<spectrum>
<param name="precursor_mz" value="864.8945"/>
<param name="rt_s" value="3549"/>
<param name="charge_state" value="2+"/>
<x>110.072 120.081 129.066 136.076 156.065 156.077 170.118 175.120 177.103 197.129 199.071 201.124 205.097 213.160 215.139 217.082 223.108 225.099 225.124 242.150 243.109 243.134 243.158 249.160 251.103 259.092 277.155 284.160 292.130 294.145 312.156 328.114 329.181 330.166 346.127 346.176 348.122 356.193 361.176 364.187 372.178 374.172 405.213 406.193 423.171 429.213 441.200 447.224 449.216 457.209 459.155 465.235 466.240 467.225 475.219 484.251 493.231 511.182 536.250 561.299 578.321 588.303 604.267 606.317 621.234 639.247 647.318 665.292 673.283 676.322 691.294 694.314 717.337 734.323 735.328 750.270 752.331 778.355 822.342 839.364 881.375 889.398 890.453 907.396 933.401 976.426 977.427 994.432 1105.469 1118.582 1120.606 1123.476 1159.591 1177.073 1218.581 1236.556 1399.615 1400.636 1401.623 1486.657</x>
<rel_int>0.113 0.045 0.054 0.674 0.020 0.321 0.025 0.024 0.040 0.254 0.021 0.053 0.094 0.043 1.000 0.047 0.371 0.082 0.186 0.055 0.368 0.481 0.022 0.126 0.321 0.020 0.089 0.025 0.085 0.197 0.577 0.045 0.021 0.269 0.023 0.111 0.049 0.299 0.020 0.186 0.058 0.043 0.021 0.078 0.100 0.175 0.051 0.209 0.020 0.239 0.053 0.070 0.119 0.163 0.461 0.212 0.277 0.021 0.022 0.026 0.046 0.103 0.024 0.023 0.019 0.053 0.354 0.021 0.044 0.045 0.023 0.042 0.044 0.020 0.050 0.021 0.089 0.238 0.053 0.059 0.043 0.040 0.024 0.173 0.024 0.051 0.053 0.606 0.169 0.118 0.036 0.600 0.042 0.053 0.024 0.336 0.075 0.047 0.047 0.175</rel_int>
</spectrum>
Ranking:
1. EISYLESEMYQLSH	99%
Modified residues: none
Elemental formula: C76H113N17O27S
Theoretical neutral mass: 1727.7713 Da
Precursor error: +1.8 ppm
Backbone bonds with an ion: 12 of 13
Source protein: Exocyst complex component 8 (EXOC8, Q8IYI6)
Organism: Homo sapiens
Observed mass: 1727.774 Da
Order taken from the database: E1-I2
Assignments: 156.077 = y1 | 243.109 = y2 | 356.193 = y3 | 484.251 = y4 | 647.318 = y5 | 778.355 = y6 | 907.396 = y7 | 994.432 = y8 | 1123.476 = y9 | 1236.556 = y10 | 1399.615 = y11 | 243.134 = b2 | 330.166 = b3 | 493.231 = b4 | 606.317 = b5 | 225.099 = y2-H2O | 466.240 = y4-H2O | 467.225 = y4-NH3 | 976.426 = y8-H2O | 1105.469 = y9-H2O | 225.124 = b2-H2O | 312.156 = b3-H2O | 475.219 = b4-H2O | 588.303 = b5-H2O | 215.139 = a2 | 465.235 = a4 | 578.321 = a5 | 199.071 = internal ES-H2O | 201.124 = internal IS | 217.082 = internal ES | 223.108 = internal SY-CO | 242.150 = internal QL | 249.160 = internal YL-CO | 251.103 = internal SY | 277.155 = internal YL | 292.130 = internal YQ | 328.114 = internal ESE-H2O | 329.181 = internal QLS | 346.127 = internal ESE | 346.176 = internal ISY-H2O | 348.122 = internal SEM | 364.187 = internal ISY | 405.213 = internal YQL | 423.171 = internal MYQ | 536.250 = internal MYQL | 110.072 = imm. H | 136.076 = imm. Y | 977.427 = y8-H2O isotope

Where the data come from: The sample was prepared from Homo sapiens. These are HCD spectra.